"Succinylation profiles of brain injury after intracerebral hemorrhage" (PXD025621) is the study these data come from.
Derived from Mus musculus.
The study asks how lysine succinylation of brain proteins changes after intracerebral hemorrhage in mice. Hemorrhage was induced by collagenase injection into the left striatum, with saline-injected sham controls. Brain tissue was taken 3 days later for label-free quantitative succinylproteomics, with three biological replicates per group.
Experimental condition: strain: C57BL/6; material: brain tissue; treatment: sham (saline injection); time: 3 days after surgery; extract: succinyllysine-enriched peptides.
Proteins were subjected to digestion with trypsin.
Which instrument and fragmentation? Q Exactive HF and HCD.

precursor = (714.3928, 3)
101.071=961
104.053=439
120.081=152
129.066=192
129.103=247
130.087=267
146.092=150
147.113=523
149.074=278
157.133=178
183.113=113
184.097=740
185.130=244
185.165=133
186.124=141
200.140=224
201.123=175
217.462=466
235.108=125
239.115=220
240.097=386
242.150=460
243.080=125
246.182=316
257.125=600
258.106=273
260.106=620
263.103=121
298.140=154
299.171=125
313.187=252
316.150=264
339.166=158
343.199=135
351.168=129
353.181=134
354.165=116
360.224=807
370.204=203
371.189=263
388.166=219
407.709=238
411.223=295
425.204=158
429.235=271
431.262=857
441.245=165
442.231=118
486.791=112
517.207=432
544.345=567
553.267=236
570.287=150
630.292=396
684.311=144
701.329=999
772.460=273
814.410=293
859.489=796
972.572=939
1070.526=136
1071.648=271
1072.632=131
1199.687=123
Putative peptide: MQQEIALQQVLSK(+100.02)IANVK [0.99]
PTMs: succinylation on K13
Error: +0.2 ppm
Backbone bonds with an ion: 15 of 17
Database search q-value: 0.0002
Protein match: Mitochondrial calcium uniporter regulator 1 (Mcur1, Q9CXD6)
Location: 192-209
Measured neutral mass: 2140.157 Da
Residues the ladder does not order: M1-Q2
Labelled peaks:
  147.113 y(1)
  246.182 y(2)
  360.224 y(3)
  431.262 y(4)
  544.345 y(5)
  772.460 y(6)
  859.489 y(7)
  972.572 y(8)
  486.791 y(8)²⁺
  1071.648 y(9)
  260.106 b(2)
  388.166 b(3)
  517.207 b(4)
  630.292 b(5)
  701.329 b(6)
  814.410 b(7)
  1070.526 b(9)
  129.103 y(1)-H2O
  130.087 y(1)-NH3
  343.199 y(3)-NH3
  243.080 b(2)-NH3
  157.133 IA-CO internal
  183.113 LS-H2O internal
  185.130 IA internal
  201.123 LS internal
  240.097 QE-H2O internal
  242.150 LQ internal
  257.125 QQ internal
  258.106 QE internal
  298.140 SK(+100.02)-H2O internal
  299.171 IAN internal
  313.187 ALQ internal
  316.150 SK(+100.02) internal
  411.223 LSK(+100.02)-H2O internal
  429.235 LSK(+100.02) internal
  441.245 ALQQ internal
  442.231 QEIA internal
  101.071 imm. Q
  104.053 imm. M